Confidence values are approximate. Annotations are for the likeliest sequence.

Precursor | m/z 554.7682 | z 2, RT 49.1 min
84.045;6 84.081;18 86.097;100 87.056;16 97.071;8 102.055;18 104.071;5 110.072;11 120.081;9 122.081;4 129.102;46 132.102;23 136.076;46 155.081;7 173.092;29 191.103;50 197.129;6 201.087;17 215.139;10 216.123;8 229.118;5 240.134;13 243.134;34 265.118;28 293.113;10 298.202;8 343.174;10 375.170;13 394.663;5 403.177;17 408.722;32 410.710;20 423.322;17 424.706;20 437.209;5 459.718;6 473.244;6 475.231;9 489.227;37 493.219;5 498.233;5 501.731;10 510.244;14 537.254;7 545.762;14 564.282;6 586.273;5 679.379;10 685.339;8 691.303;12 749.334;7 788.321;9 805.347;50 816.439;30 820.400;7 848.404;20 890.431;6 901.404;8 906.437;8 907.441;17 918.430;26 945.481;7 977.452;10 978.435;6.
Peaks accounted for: 84.045 Imm-E-H2O; 84.081 Imm-K-NH3; 86.097 Imm-L/I; 87.056 Imm-N; 102.055 Imm-E; 120.081 Imm-F; 173.092 y2-H2O; 191.103 y2; 240.134 b2-H2O; 394.663 b7-NH3++; 403.177 b7++; 459.718 b8++; 501.731 b9-NH3++; 510.244 b9++; 545.762 precursor-H2O++; 691.303 b6; 788.321 b7-NH3; 805.347 b7; 890.431 a8; 901.404 b8-NH3; 918.430 b8
Match: KEGDFNNLTA
Confidence: very likely
Mods: none; Bonds covered: 4 of 9; From protein: Periodic tryptophan protein 2 homolog (PWP2, Q15269); Protein's organism: Homo sapiens; Precursor neutral mass: 1107.522 Da

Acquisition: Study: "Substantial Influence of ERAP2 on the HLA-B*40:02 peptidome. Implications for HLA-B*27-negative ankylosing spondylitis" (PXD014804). In terms of species, the sample is from Homo sapiens. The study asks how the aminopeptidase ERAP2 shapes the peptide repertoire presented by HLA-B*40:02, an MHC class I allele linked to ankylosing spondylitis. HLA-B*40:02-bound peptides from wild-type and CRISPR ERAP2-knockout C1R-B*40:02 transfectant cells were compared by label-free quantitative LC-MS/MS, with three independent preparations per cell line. Was there a digestion step? No, the peptides were measured without protease treatment. Instrument: Q Exactive, HCD.